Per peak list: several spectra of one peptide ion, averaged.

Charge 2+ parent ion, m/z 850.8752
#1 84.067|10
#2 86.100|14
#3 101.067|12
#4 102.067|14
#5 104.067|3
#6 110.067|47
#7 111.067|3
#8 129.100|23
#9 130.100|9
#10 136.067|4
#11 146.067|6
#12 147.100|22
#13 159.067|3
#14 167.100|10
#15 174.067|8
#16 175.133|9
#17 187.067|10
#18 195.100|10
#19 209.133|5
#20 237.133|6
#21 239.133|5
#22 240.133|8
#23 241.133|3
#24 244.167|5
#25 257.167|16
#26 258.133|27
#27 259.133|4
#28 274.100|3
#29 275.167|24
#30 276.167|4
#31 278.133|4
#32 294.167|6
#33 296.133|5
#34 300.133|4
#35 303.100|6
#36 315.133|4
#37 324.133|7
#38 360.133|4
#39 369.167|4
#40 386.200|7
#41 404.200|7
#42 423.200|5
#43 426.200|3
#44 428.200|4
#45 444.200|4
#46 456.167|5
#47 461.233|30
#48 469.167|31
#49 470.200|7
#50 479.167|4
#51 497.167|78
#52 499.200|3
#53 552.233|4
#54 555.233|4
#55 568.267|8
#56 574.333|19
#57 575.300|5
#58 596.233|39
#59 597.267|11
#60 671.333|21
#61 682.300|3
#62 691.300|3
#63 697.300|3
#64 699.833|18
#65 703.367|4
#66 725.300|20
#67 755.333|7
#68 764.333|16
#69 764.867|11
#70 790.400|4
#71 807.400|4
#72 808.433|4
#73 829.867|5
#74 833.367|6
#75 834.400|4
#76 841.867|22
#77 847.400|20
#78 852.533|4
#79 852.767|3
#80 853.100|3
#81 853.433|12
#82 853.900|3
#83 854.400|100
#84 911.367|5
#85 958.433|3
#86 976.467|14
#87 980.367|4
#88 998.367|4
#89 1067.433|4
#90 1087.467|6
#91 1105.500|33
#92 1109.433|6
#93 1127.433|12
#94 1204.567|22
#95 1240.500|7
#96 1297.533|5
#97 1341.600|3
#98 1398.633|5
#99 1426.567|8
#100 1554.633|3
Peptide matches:
* (ac)-MEGHVEEGSELGEQK - 99%
Modifications: acetylation on the N-terminus; Chemical formula: C69H109N19O29S; Protein match: Sodium/glucose cotransporter 2 (Slc5a2, P53792); Species: Rattus norvegicus; Order not shown by the fragments: none
Labelled peaks: 497.167 = b4, 596.233 = b5, 1105.500 = y10, 461.233 = y4, 275.167 = y2, 129.100 = y1-H2O, 1204.567 = y11, 841.867 = prec-H2O²⁺, 671.333 = y12²⁺, 725.300 = b6, 847.400 = y8, 574.333 = y5, 699.833 = y13²⁺, 764.333 = y14²⁺, 976.467 = y9, 1127.433 = b10, 187.067 = int(EG), 1426.567 = b13, 1240.500 = b11, 386.200 = y3-H2O, 755.333 = y14-H2O²⁺, 404.200 = y3, 324.133 = int(EGH), 237.133 = int(HV), 146.067 = a1, 1109.433 = b10-H2O, 303.100 = b2, 1087.467 = y10-H2O, 423.200 = int(EGHV), 911.367 = b8, 456.167 = b8²⁺, 1297.533 = b12, 1398.633 = y13, 703.367 = y6, 790.400 = y7, 315.133 = int(GEQ), 360.133 = b3, 276.167 = y2+i, 555.233 = b10-H2O²⁺, 980.367 = b9-H2O, 998.367 = b9, 444.200 = y4-NH3, 479.167 = b4-H2O, 691.300 = y13-NH3²⁺, 958.433 = y9-H2O, 697.300 = a6, 1341.600 = y12, 1554.633 = b14, 274.100 = int(EGS)

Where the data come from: Source species: Rattus norvegicus. Note that fragmentation was by CID.